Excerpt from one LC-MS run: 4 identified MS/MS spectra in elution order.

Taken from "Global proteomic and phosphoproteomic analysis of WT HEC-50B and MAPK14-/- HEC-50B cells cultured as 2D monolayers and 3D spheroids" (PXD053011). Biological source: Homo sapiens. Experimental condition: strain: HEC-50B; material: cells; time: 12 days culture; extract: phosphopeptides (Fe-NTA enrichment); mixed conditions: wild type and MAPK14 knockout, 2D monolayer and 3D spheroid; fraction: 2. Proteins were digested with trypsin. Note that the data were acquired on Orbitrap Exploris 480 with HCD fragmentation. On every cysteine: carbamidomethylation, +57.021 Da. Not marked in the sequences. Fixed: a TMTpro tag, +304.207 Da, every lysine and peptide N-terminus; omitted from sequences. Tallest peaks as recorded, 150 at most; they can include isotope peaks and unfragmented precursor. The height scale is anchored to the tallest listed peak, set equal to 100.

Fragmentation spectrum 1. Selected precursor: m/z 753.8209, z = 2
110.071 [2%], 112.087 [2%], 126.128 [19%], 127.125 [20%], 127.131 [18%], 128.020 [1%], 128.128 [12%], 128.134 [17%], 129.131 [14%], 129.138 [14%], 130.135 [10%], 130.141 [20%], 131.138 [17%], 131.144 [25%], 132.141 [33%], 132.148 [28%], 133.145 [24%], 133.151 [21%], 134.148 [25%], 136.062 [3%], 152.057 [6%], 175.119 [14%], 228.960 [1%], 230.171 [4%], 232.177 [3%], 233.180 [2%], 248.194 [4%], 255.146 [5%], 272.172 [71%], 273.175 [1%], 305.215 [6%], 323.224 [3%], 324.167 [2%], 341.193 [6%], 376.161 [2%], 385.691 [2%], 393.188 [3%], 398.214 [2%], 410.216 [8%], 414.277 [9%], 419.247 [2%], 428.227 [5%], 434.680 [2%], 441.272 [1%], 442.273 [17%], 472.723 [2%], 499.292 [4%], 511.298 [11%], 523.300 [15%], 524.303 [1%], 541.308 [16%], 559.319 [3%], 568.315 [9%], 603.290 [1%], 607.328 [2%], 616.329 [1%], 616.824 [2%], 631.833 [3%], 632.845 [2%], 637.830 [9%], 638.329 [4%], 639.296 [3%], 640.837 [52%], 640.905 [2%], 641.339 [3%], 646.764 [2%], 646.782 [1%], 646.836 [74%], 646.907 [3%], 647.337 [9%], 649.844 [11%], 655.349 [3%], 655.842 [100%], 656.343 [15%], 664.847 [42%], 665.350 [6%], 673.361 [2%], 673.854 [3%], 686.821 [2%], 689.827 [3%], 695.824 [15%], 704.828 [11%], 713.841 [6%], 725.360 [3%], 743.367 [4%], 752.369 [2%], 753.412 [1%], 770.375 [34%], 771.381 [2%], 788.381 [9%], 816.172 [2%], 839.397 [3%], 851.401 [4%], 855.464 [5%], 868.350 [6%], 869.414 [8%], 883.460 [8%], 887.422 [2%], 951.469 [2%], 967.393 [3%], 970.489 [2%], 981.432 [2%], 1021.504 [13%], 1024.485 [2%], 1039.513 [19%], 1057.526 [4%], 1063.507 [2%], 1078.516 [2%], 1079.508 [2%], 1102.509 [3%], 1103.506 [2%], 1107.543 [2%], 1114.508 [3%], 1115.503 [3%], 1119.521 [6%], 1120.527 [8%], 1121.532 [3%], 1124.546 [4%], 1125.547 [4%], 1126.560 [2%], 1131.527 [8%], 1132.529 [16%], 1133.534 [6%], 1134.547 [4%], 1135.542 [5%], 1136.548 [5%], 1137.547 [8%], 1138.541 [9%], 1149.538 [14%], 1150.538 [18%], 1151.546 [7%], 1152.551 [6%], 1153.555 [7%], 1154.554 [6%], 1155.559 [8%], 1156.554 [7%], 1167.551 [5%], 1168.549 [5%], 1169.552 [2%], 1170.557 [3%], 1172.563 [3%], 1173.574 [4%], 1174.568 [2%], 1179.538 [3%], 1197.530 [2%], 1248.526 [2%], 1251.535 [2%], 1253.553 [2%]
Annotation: y_1 (175.119) | y_2 (272.172) | b_1 (442.273) | b_2 (499.292) | b_5 (868.350) | b_5++ (434.680) | b_6 (981.432) | y_2-NH3 (255.146) | y_3-H3PO4 (341.193) | y_4-H3PO4 (428.227) | y_5-H3PO4 (541.308) | y_7-H3PO4 (743.367) | y_9-H3PO4 (967.393) | b_3-H3PO4 (568.315) | b_4-H3PO4 (655.349) | b_5-H3PO4 (770.375) | b_5-H3PO4++ (385.691) | b_6-H3PO4 (883.460) | b_7-H3PO4 (970.489) | a_1 (414.277) | parent-H3PO4++ (704.828) | Imm-H (110.071) | Imm-R-NH3 (112.087) | whole tag (305.215) | reporter (126.128) | reporter (127.125) | reporter (127.131) | reporter (128.128) | reporter (128.134) | reporter (129.131) | reporter (129.138) | reporter (130.135) | reporter (130.141) | reporter (131.138) | reporter (131.144) | reporter (132.141) | reporter (132.148) | reporter (133.145) | reporter (133.151) | reporter (134.148) | y_2 iso1 (273.175) | b_5-H3PO4 iso1 (771.381)
First choice: HGS[Phospho]SDISS[Phospho]PR 0.98
Theoretical neutral mass: 1505.6237 Da | Source protein: BUD13 homolog (BUD13, Q9BRD0)

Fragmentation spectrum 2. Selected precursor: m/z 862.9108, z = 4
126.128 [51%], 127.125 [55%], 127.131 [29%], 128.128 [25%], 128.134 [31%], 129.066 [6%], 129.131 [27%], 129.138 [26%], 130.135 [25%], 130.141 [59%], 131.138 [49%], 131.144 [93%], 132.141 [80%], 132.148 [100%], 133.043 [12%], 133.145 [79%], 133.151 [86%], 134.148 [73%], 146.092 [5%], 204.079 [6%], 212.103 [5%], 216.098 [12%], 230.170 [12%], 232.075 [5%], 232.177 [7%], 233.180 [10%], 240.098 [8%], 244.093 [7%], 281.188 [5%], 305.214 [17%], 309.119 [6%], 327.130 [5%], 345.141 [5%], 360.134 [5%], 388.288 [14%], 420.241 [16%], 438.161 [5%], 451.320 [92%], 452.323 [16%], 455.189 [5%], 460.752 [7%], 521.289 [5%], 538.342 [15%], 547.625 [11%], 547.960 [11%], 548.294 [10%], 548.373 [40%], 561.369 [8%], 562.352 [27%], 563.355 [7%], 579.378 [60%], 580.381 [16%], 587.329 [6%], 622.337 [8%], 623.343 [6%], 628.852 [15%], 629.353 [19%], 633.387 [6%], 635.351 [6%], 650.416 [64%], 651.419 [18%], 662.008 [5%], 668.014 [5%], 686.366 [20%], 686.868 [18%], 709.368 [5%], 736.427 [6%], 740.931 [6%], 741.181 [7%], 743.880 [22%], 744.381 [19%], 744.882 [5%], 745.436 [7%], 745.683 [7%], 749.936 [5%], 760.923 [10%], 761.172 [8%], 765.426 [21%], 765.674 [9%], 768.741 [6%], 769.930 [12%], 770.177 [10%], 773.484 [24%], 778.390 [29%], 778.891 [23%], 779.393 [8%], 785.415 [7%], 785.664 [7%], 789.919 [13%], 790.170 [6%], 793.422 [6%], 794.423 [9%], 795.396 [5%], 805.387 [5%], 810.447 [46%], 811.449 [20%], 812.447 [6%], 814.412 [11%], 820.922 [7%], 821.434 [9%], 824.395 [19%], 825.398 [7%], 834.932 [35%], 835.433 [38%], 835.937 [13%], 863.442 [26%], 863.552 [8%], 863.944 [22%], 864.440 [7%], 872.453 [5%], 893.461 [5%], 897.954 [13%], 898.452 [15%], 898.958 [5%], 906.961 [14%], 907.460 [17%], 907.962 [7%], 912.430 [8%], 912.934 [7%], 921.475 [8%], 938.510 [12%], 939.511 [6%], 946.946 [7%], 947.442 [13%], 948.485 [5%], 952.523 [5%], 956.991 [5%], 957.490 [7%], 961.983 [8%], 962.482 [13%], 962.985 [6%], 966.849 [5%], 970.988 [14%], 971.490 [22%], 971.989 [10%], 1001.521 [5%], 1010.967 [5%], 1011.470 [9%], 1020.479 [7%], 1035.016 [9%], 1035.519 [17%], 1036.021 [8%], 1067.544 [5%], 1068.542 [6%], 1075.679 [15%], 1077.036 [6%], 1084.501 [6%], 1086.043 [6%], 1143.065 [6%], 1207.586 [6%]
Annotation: y_1 (451.320) | y_2 (579.378) | y_3 (650.416) | y_4 (810.447) | y_5 (938.510) | y_6 (1067.544) | b_1 (420.241) | b_2 (521.289) | b_3 (622.337) | b_4 (709.368) | b_5 (824.395) | b_6++ (628.852) | b_7++ (686.366) | b_8++ (743.880) | b_11++ (912.430) | y_2-H2O (561.369) | y_2-NH3 (562.352) | y_3-NH3 (633.387) | y_4-NH3 (793.422) | y_5-NH3 (921.475) | b_9-H3PO4++ (778.390) | b_10-H3PO4++ (834.932) | b_12-H3PO4++ (906.961) | b_12-H2O++ (946.946) | b_12-NH3++ (947.442) | b_13-H3PO4++ (970.988) | b_13-H2O++ (1010.967) | b_13-NH3++ (1011.470) | b_14-H3PO4++ (1035.016) | int. CA-CO (204.079) | int. SQ (216.098) | int. CA (232.075) | int. NE (244.093) | int. TNE-H2O (327.130) | int. TNE (345.141) | int. QCA (360.134) | Imm-C(cam) (133.043) | whole tag (305.214) | reporter (126.128) | reporter (127.125) | reporter (127.131) | reporter (128.128) | reporter (128.134) | reporter (129.131) | reporter (129.138) | reporter (130.135) | reporter (130.141) | reporter (131.138) | reporter (131.144) | reporter (132.141) | reporter (132.148) | reporter (133.145) | reporter (133.151) | reporter (134.148) | y_1 iso1 (452.323) | y_2-NH3 iso1 (563.355) | y_2 iso1 (580.381) | b_3 iso1 (623.343) | b_6++ iso1 (629.353) | y_3 iso1 (651.419) | b_7++ iso1 (686.868) | b_8++ iso1 (744.381) | b_8++ iso2 (744.882) | b_9-H3PO4++ iso1 (778.891) | b_9-H3PO4++ iso2 (779.393) | y_4 iso1 (811.449) | y_4 iso2 (812.447) | b_5 iso1 (825.398) | b_10-H3PO4++ iso1 (835.433) | b_10-H3PO4++ iso2 (835.937) | b_12-H3PO4++ iso1 (907.460) | b_12-H3PO4++ iso2 (907.962) | b_11++ iso1 (912.934) | y_5 iso1 (939.511) | b_13-H3PO4++ iso1 (971.490) | b_13-H3PO4++ iso2 (971.989) | b_14-H3PO4++ iso1 (1035.519) | b_14-H3PO4++ iso2 (1036.021) | y_6 iso1 (1068.542)
First choice: DTTSDKDDS[Phospho]LGSQQTNEQCAQK 0.95
Theoretical neutral mass: 3447.6283 Da | Source protein: Nuclear autoantigen Sp-100 (SP100, P23497)

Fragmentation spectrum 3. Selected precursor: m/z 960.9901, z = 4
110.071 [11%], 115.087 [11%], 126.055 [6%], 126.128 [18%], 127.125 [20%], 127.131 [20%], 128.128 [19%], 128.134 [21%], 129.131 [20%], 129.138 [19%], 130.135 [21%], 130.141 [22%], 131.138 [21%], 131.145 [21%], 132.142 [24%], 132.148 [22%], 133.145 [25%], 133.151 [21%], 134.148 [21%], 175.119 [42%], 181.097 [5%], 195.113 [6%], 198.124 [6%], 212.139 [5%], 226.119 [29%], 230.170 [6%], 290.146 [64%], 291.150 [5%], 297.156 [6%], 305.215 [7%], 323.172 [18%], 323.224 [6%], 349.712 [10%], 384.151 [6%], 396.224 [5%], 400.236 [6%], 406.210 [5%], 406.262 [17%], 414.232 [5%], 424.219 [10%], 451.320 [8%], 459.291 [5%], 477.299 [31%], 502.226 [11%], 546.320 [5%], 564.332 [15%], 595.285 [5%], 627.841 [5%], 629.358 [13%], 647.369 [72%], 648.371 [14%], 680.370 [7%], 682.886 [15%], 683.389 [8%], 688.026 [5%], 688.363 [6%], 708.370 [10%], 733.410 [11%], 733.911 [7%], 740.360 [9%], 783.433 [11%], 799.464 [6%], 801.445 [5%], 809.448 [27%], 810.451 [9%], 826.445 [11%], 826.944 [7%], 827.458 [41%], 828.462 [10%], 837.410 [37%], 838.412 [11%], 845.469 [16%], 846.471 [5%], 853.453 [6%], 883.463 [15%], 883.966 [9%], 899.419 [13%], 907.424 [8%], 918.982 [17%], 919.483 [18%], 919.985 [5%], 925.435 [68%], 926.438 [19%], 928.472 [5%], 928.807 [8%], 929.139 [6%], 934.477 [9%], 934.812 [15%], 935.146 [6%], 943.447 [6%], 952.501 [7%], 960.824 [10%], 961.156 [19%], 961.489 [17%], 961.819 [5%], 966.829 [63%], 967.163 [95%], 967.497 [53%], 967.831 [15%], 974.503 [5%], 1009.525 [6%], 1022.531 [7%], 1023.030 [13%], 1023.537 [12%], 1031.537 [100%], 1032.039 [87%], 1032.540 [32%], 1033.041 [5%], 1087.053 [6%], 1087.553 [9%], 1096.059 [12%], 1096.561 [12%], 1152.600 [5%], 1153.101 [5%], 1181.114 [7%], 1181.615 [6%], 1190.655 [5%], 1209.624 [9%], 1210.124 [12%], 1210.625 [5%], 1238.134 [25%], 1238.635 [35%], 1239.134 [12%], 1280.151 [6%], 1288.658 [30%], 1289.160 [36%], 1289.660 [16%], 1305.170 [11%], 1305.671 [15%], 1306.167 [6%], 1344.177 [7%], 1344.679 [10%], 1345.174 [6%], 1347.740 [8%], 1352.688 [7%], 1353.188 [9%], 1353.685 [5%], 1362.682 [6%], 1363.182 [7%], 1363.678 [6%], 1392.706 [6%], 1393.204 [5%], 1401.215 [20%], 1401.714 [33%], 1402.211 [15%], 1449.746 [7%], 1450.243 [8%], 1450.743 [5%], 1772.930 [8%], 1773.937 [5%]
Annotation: y_1 (175.119) | y_2 (290.146) | y_4 (502.226) | y_12++ (682.886) | y_13++ (733.410) | y_15++ (826.445) | y_16++ (883.463) | y_17++ (918.982) | y_19++ (1031.537) | y_19+++ (688.026) | y_20++ (1096.059) | y_21++ (1152.600) | y_22++ (1181.114) | y_23++ (1209.624) | y_24++ (1238.134) | y_25++ (1288.658) | y_26++ (1352.688) | y_27++ (1401.215) | y_27+++ (934.477) | y_28++ (1449.746) | y_28+++ (966.829) | b_1 (406.262) | b_2 (477.299) | b_3 (564.332) | b_6 (943.447) | y_7-NH3 (853.453) | y_12-NH3 (1347.740) | y_18-NH3++ (974.503) | y_19-H2O++ (1022.531) | y_19-NH3++ (1023.030) | y_20-H2O++ (1087.053) | y_25-NH3++ (1280.151) | y_26-NH3++ (1344.177) | y_27-NH3++ (1392.706) | b_2-H2O (459.291) | b_3-H2O (546.320) | b_4-H3PO4 (647.369) | b_6-H3PO4 (845.469) | b_6-H2O (925.435) | int. PP (195.113) | int. PQ-CO (198.124) | int. PQ (226.119) | int. PQA (297.156) | int. PPQ (323.172) | int. PQVA (396.224) | int. TPPQ (424.219) | whole tag (305.215) | reporter (126.128) | reporter (127.125) | reporter (127.131) | reporter (128.128) | reporter (128.134) | reporter (129.131) | reporter (129.138) | reporter (130.135) | reporter (130.141) | reporter (131.138) | reporter (131.145) | reporter (132.142) | reporter (132.148) | reporter (133.145) | reporter (133.151) | reporter (134.148) | y_2 iso1 (291.150) | b_4-H3PO4 iso1 (648.371) | y_12++ iso1 (683.389) | y_19+++ iso1 (688.363) | y_13++ iso1 (733.911) | y_15++ iso1 (826.944) | b_6-H3PO4 iso1 (846.471) | y_16++ iso1 (883.966) | y_17++ iso1 (919.483) | y_17++ iso2 (919.985) | b_6-H2O iso1 (926.438) | y_27+++ iso1 (934.812) | y_27+++ iso2 (935.146) | y_28+++ iso1 (967.163) | y_28+++ iso2 (967.497) | y_28+++ iso3 (967.831) | y_19-NH3++ iso1 (1023.537) | y_19++ iso1 (1032.039) | y_19++ iso2 (1032.540) | y_19++ iso3 (1033.041) | y_20-H2O++ iso1 (1087.553) | y_20++ iso1 (1096.561) | y_21++ iso1 (1153.101) | y_22++ iso1 (1181.615) | y_23++ iso1 (1210.124) | y_23++ iso2 (1210.625) | y_24++ iso1 (1238.635) | y_24++ iso2 (1239.134) | y_25++ iso1 (1289.160) | y_25++ iso2 (1289.660) | y_26-NH3++ iso1 (1344.679) | y_26-NH3++ iso2 (1345.174) | y_26++ iso1 (1353.188) | y_26++ iso2 (1353.685) | y_27-NH3++ iso1 (1393.204) | y_27++ iso1 (1401.714) | y_27++ iso2 (1402.211) | y_28++ iso1 (1450.243) | y_28++ iso2 (1450.743)
First choice: TAST[Phospho]PTPPQTGGGLEPQANGETPQVAVIVRPDDR 0.85
Theoretical neutral mass: 3839.9016 Da | Source protein: Eukaryotic translation initiation factor 4 gamma 1 (EIF4G1, Q04637)

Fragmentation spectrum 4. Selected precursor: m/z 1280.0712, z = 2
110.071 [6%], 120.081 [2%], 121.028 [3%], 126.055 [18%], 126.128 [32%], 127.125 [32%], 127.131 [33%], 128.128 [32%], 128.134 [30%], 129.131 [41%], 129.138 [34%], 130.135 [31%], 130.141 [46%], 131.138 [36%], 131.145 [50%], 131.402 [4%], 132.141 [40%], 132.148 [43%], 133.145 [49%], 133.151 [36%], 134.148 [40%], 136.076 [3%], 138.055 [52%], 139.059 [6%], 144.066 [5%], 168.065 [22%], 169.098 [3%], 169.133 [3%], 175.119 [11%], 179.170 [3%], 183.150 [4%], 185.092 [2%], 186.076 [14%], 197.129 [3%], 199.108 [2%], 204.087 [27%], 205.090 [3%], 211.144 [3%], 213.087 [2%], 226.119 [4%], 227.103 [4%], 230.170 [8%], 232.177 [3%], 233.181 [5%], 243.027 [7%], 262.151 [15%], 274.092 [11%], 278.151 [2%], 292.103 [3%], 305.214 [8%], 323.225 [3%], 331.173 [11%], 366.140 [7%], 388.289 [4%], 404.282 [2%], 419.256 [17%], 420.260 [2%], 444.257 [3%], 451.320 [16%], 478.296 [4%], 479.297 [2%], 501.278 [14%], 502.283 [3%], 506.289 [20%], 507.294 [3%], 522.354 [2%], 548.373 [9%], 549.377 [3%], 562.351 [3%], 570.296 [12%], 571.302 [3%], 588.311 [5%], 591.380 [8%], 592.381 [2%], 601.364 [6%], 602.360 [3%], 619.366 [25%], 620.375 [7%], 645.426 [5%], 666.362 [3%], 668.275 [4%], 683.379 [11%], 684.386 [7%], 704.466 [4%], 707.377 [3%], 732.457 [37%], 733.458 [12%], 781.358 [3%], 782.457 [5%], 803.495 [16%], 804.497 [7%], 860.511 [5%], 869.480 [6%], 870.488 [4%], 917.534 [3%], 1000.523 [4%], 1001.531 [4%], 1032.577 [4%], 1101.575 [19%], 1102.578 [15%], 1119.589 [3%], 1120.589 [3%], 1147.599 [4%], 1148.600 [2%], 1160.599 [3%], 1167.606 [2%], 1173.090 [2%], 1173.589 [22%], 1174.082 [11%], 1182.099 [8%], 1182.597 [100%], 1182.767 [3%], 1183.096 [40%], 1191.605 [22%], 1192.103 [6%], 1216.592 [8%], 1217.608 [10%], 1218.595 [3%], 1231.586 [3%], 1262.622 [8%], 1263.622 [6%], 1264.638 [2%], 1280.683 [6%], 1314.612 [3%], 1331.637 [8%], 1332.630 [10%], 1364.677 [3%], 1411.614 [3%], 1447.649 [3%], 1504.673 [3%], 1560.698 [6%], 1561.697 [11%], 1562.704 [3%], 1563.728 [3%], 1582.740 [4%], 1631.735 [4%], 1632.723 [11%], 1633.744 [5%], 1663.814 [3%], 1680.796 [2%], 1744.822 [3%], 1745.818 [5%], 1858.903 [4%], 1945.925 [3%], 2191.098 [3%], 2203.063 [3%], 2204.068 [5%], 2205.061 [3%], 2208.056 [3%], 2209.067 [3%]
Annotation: y_1 (175.119) | y_2 (262.151) | b_1 (419.256) | b_2 (506.289) | b_3 (619.366) | b_4 (732.457) | b_5 (803.495) | b_6 (860.511) | b_7 (917.534) | b_8 (1032.577) | b_9 (1147.599) | b_10 (1262.622) | b_14 (1680.796) | y_3-H3PO4 (331.173) | y_4-H3PO4 (444.257) | y_5-H3PO4 (501.278) | y_6-H3PO4 (668.275) | y_7-H3PO4 (781.358) | b_3-H2O (601.364) | b_13-H2O (1563.728) | a_2 (478.296) | a_3 (591.380) | a_4 (704.466) | a_9 (1119.589) | whole tag (305.214) | reporter (126.128) | reporter (127.125) | reporter (127.131) | reporter (128.128) | reporter (128.134) | reporter (129.131) | reporter (129.138) | reporter (130.135) | reporter (130.141) | reporter (131.138) | reporter (131.145) | reporter (132.141) | reporter (132.148) | reporter (133.145) | reporter (133.151) | reporter (134.148) | b_1 iso1 (420.260) | a_2 iso1 (479.297) | y_5-H3PO4 iso1 (502.283) | b_2 iso1 (507.294) | a_3 iso1 (592.381) | b_3 iso1 (620.375) | b_4 iso1 (733.458) | b_5 iso1 (804.497) | a_9 iso1 (1120.589) | b_9 iso1 (1148.600) | b_10 iso1 (1263.622)
First choice: NSLLAGGDDDTMSVIS[Phospho]GIS[Phospho]SR 0.85 / NSLLAGGDDDTMS[Phospho]VISGIS[Phospho]SR 0.05
Positional isomers that this scan does not fully resolve.
Theoretical neutral mass: 2558.1297 Da | Source protein: Cohesin subunit SA-2 (STAG2, Q8N3U4)